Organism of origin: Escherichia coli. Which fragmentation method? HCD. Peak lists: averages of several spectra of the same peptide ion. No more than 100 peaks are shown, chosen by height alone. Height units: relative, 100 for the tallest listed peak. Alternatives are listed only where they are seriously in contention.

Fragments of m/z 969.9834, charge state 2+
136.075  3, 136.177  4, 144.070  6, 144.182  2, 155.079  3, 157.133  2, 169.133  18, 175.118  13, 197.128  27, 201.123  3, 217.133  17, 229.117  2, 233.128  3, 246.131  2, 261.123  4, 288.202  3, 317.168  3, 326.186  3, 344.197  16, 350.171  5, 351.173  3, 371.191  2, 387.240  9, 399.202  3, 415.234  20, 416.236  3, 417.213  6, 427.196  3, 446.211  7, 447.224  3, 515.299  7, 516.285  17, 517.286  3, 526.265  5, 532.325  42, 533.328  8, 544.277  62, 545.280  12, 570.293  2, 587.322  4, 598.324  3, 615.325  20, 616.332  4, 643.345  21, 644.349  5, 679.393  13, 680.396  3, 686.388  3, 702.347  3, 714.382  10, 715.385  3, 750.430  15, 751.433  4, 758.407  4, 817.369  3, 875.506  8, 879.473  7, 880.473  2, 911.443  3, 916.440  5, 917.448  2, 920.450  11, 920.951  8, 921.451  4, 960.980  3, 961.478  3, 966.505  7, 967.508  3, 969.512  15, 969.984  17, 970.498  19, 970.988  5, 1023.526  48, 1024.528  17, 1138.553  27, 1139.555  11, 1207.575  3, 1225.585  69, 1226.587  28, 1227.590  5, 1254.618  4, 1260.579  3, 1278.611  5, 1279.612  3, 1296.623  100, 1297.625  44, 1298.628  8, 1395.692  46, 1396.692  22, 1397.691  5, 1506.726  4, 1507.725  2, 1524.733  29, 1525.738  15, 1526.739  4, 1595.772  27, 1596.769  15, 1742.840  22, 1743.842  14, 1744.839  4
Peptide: VPFAEVASDGSEAFPFLR - 0.99
Explained intensity: 88% | Protein match: N-methyl-L-tryptophan oxidase (solA, P40874) | Order not shown by the fragments: P15-F16
Peaks accounted for:
* 175.118 = y1
* 288.202 = y2
* 532.325 = y4
* 679.393 = y5
* 750.430 = y6
* 879.473 = y7
* 966.505 = y8
* 1023.526 = y9
* 1138.553 = y10
* 1225.585 = y11
* 1296.623 = y12
* 1395.692 = y13
* 1524.733 = y14
* 1595.772 = y15
* 1742.840 = y16
* 920.450 = y17++
* 197.128 = b2
* 344.197 = b3
* 415.234 = b4
* 544.277 = b5
* 643.345 = b6
* 714.382 = b7
* 916.440 = b9
* 1260.579 = b13
* 515.299 = y4-NH3
* 1207.575 = y11-H2O
* 1278.611 = y12-H2O
* 1506.726 = y14-H2O
* 911.443 = y17-H2O++
* 326.186 = b3-H2O
* 526.265 = b5-H2O
* 169.133 = a2
* 387.240 = a4
* 516.285 = a5
* 686.388 = a7
* 960.980 = precursor-H2O++
* 969.984 = precursor++
* 201.123 = int(EV-CO)
* 229.117 = int(EV)
* 371.191 = int(AEVA)
* 447.224 = int(FAEV)
* 416.236 = b4 13C
* 517.286 = a5 13C
* 533.328 = y4 13C
* 545.280 = b5 13C
* 644.349 = b6 13C
* 680.396 = y5 13C
* 715.385 = b7 13C
* 751.433 = y6 13C
* 880.473 = y7 13C
* 917.448 = b9 13C
* 920.951 = y17++ 13C
* 921.451 = y17++ 13C2
* 961.478 = precursor-H2O++ 13C
* 967.508 = y8 13C
* 970.498 = precursor++ 13C
* 970.988 = precursor++ 13C2
* 1024.528 = y9 13C
* 1139.555 = y10 13C
* 1226.587 = y11 13C
* 1227.590 = y11 13C2
* 1279.612 = y12-H2O 13C
* 1297.625 = y12 13C
* 1298.628 = y12 13C2
* 1396.692 = y13 13C
* 1397.691 = y13 13C2
* 1507.725 = y14-H2O 13C
* 1525.738 = y14 13C
* 1526.739 = y14 13C2
* 1596.769 = y15 13C
* 1743.842 = y16 13C
* 1744.839 = y16 13C2